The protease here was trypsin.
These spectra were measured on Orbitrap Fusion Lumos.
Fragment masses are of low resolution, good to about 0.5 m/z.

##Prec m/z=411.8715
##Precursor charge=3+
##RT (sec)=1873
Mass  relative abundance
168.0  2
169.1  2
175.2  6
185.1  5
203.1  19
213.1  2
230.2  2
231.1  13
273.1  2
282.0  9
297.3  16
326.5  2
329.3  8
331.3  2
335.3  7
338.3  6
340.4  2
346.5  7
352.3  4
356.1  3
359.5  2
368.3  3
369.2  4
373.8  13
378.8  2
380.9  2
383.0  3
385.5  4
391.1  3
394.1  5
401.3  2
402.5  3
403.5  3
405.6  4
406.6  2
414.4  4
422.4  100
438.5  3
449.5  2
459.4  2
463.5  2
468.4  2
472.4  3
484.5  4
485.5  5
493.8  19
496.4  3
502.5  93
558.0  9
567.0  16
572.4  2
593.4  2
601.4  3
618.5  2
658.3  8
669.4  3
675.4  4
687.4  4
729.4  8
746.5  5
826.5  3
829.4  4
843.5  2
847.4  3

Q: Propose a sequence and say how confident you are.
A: MVDVGGQRSER (prob. 85%)

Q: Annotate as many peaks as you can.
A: 175.2 y1; 203.1 a2; 231.1 b2; 329.3 y5-H2O^2 or y9-H2O^3; 338.3 y5^2; 391.1 y3; 422.4 b8^2; 502.5 y9^2; 669.4 b7-H2O; 675.4 y5; 687.4 b7; 843.5 b8

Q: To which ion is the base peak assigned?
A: Ion b8^2 is the peak at m/z 422.4: the first 8 residues (MVDVGGQR), charge 2+.

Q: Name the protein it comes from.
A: Guanine nucleotide-binding protein subunit alpha-13 (GNA13, A0A6J0UV66), residues 220 to 230; number of other genes with the same peptide: 4.

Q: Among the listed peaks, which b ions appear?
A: b2, b7 and b8.

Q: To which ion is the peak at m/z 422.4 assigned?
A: m/z 422.4 = b8^2; the first 8 residues (MVDVGGQR), charge 2+.